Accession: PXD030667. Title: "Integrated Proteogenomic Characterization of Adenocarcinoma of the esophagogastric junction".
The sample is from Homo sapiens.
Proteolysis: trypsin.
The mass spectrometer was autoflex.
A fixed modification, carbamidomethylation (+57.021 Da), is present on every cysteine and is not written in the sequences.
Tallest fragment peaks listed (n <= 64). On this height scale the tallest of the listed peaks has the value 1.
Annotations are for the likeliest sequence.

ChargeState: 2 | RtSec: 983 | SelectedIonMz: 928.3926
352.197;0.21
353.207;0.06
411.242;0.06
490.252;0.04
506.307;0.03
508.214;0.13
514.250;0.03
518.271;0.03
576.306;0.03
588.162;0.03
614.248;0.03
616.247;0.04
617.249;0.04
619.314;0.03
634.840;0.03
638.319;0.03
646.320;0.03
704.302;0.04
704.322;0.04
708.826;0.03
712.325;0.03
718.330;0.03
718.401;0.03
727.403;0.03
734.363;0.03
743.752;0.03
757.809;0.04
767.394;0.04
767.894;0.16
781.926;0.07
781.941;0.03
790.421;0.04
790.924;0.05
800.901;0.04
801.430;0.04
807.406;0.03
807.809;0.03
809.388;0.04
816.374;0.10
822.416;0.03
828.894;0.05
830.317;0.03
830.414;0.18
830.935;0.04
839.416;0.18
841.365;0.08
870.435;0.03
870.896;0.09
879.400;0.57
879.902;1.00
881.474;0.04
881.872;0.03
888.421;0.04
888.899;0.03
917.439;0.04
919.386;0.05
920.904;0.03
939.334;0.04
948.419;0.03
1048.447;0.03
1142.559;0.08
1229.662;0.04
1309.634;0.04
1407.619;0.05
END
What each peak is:
y4	508.214
y8	917.439
y10	1142.559
y14 2+	816.374
b8	939.334
y9-H2O 2+	514.250
y14-H3PO4 2+	767.394
b4-H3PO4	352.197
b6-H3PO4	616.247
b8-H3PO4	841.365
b14-H3PO4 2+	757.809
precursor-H3PO4 2+	879.400
precursor-H2O 2+	919.386
precursor-H3PO4 2+ M+1	879.902
Top hit: GS(ph)PKPS(ph)PQPSPKPS(ph)PK
Certainty: medium, 65%
Close rivals: something unlisted [very low, 35%]
Precursor neutral mass: 1854.771 Da